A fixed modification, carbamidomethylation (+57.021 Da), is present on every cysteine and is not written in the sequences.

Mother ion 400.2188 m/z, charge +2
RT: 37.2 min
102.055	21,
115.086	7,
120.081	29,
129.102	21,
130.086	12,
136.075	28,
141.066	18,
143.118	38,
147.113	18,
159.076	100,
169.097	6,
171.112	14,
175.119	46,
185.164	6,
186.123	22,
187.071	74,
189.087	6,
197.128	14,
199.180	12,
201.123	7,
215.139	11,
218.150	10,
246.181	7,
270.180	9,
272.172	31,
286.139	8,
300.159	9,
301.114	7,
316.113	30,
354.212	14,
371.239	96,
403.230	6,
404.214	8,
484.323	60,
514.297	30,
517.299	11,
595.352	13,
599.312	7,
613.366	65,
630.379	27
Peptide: DAELPVR - very likely
Modified residues: none; Chemical formula: C34H58N10O12; Calculated monoisotopic mass: 798.4236 Da; Share of listed intensity explained: 56%; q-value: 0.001; Measured neutral mass: 798.423 Da
What each peak is: 102.055: immonium E, 159.076: a2, 175.119: y1, 187.071: b2, 197.128: int(PV), 316.113: b3, 354.212: y3-NH3, 371.239: y3, 484.323: y4, 595.352: y5-H2O, 613.366: y5

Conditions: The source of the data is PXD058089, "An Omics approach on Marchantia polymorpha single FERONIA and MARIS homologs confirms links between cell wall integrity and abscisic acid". Organism(s): Marchantia polymorpha. Sample conditions: run type: fraction series; material: thallus with rhizoids; pooled conditions: Tak-1, Tak-2, Mpfer-1, Mpmri-1; extract: strong cation exchange fractionation; fraction: SCX fraction 5. Cleavage enzyme: trypsin. Data were collected with HCD fragmentation on Q Exactive Plus.